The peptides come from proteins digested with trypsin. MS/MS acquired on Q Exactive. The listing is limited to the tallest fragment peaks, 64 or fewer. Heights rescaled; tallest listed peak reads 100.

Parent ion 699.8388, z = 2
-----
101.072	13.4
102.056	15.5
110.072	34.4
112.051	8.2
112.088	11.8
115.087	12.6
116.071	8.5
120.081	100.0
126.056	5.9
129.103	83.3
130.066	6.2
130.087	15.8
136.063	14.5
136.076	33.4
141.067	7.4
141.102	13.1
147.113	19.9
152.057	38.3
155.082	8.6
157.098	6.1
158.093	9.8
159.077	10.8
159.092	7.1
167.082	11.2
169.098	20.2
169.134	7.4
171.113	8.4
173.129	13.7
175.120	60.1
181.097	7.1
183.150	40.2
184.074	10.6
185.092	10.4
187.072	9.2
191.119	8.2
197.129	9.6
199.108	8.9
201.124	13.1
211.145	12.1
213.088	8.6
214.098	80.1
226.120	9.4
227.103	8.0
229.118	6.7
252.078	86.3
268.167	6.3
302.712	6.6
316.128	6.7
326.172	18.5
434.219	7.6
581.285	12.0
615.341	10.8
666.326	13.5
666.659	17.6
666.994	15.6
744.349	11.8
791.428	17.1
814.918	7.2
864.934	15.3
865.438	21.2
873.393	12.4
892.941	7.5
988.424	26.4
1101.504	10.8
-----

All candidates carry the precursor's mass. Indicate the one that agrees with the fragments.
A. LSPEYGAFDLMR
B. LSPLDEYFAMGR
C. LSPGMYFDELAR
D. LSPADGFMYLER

Which one? B, LSPLDEYFAMGR.

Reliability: high
Annotation:
mz,ion
102.056,immonium E
112.088,immonium R-NH3
120.081,immonium F
136.076,immonium Y
158.093,y1-NH3
173.129,a2
175.120,y1
201.124,b2
326.172,PLD internal
434.219,y4
581.285,y5
744.349,y6
873.393,y7
988.424,y8
1101.504,y9